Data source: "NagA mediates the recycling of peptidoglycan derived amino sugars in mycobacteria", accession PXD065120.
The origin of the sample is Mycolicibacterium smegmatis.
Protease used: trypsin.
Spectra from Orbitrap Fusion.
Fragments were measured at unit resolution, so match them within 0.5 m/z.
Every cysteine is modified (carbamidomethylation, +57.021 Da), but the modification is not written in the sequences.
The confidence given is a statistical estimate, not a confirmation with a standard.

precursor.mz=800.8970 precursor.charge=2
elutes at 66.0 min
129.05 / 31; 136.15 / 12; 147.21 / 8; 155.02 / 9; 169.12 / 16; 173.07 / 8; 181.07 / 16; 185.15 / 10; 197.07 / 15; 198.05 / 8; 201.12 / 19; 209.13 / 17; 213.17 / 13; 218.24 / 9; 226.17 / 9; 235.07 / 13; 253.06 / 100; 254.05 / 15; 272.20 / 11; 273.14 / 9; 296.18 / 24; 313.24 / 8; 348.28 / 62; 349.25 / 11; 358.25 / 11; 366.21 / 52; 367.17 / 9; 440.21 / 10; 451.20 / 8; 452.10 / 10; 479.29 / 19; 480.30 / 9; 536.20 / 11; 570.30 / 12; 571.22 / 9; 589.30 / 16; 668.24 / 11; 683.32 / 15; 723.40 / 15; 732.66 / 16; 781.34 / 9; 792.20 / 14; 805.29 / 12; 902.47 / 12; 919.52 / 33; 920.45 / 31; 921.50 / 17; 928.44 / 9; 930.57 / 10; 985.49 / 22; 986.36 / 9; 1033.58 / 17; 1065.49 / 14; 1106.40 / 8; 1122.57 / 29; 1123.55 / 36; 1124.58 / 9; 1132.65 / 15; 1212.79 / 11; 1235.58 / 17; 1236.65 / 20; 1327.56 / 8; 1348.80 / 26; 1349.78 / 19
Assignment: HDLLGFLSEGGYRH, probability 99%
Modified residues: none | Precursor error: +0.0 ppm | Intensity explained: 43% | Bond coverage: 8 of 13 | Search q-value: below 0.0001 | Taxon: Mycolicibacterium smegmatis | Measured neutral mass: 1599.779 Da
Fragment ions: 253.06 is b2, 348.28 is b3-H2O, 366.21 is b3, 1122.57 is y10, 1348.80 is y12, 479.29 is b4, 1349.78 is y12 iso1, 1235.58 is y11, 732.66 is y13 2+, 589.30 is y5, 683.32 is b6, 723.40 is b13 2+ or y13-H2O 2+, 792.20 is parent-H2O 2+, 1065.49 is y9, 235.07 is b2-H2O, 805.29 is y7, 136.15 is Imm-Y, 536.20 is b5, 367.17 is b3 iso1